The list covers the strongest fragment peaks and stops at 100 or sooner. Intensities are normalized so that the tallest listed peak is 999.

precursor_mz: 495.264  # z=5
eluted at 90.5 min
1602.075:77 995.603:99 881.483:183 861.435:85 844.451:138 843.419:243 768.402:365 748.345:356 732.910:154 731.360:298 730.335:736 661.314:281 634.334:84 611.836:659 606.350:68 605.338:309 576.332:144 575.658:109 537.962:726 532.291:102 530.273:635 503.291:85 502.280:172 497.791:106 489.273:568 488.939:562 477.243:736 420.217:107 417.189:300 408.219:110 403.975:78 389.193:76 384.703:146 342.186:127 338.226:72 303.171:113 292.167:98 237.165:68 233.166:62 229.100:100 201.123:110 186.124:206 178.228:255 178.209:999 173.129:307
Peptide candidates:
1. (-18.01)-EPAHLMSLFGGKPMIIYKGGTSR (fair)
Peak annotations: 173.129 is internal-SL-CO | 186.124 is internal-GK | 201.123 is internal-SL | 229.100 is internal-PM | 292.167 is internal-YK | 303.171 is y6++ | 342.186 is internal-PMI | 384.703 is y7++ | 389.193 is a4 | 417.189 is b4 | 420.217 is y4 | 477.243 is y5 | 488.939 is y14+++ | 489.273 is y9-NH3++ | 497.791 is y9++ | 502.280 is a5 | 530.273 is b5 | 537.962 is y15+++ | 575.658 is y16+++ | 605.338 is y6 | 611.836 is y11++ | 661.314 is b6 | 730.335 is b7-H2O | 731.360 is b14-NH3++ | 732.910 is y14++ | 748.345 is b7 | 768.402 is y7 | 843.419 is b8-H2O | 844.451 is b16-NH3++ | 861.435 is b8 | 881.483 is y8

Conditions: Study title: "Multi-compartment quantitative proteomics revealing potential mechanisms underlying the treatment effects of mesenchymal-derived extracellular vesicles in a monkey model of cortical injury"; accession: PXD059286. Species of origin: Macaca mulatta. Sample details: material: depleted plasma; health: cortical injury of primary motor cortex; time: 14 days after injury (before second infusion). enzyme=trypsin. Run on Orbitrap Fusion Lumos, fragmented with HCD.